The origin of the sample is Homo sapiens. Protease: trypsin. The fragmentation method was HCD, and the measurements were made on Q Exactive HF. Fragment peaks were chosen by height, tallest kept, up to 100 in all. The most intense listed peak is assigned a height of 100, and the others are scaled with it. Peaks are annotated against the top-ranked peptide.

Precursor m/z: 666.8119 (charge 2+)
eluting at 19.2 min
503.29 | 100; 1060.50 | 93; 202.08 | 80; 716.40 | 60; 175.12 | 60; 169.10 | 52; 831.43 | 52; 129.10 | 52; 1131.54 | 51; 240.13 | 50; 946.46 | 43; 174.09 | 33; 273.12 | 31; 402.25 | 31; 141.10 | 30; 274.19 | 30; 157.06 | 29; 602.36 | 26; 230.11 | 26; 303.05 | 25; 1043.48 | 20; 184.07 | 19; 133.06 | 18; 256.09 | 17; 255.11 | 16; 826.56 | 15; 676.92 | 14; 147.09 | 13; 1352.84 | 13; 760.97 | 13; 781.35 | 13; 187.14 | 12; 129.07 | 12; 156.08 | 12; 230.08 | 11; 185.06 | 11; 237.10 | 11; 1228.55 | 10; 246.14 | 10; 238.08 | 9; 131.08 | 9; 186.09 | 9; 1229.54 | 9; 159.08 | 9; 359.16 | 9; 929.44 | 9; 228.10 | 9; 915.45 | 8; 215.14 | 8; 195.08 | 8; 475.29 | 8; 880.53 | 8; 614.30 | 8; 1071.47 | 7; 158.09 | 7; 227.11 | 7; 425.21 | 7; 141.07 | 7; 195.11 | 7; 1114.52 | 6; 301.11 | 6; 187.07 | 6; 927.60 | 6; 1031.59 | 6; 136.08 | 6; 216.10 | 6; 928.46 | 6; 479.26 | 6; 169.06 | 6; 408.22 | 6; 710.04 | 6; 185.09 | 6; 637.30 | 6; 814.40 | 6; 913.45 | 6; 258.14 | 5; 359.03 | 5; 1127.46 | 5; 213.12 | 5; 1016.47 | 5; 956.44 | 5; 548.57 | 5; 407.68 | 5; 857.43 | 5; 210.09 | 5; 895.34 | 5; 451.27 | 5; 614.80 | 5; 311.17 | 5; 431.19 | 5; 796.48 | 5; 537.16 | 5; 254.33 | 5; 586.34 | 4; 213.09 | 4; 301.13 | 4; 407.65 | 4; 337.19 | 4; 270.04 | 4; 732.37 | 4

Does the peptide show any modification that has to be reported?
No, none to report.

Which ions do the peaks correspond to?
175.12	y1 +R
274.19	y2 +V
402.25	y3 +Q
503.29	y4 +T
602.36	y5 +V
716.40	y6 +N
831.43	y7 +D
946.46	y8 +D
1060.50	y9 +N
1131.54	y10 +A
202.08	b2 +NS
273.12	b3 +A
158.09	y1-NH3
814.40	y7-NH3
929.44	y8-NH3
1043.48	y9-NH3
1114.52	y10-NH3
184.07	b2-H2O
185.06	b2-NH3
255.11	b3-H2O
256.09	b3-NH3
174.09	a2
131.08	SA-CO internal
141.07	SA-H2O internal
159.08	SA internal
186.09	AN internal
230.08	ND internal
230.11	TQ internal
301.11	AND internal

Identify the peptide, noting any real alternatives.
NSANDDNVTQVR 99%

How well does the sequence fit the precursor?
The mass error is +2.0 ppm, as the calculated m/z is 666.8106.

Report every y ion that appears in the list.
y1, y2, y3, y4, y5, y6, y7, y8, y9 and y10.

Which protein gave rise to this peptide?
Catalase (CAT, P00432, Bos taurus), residues 433 to 444.

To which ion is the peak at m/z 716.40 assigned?
Identity of m/z 716.40: y6 - the last 6 residues (NVTQVR), charge 1+.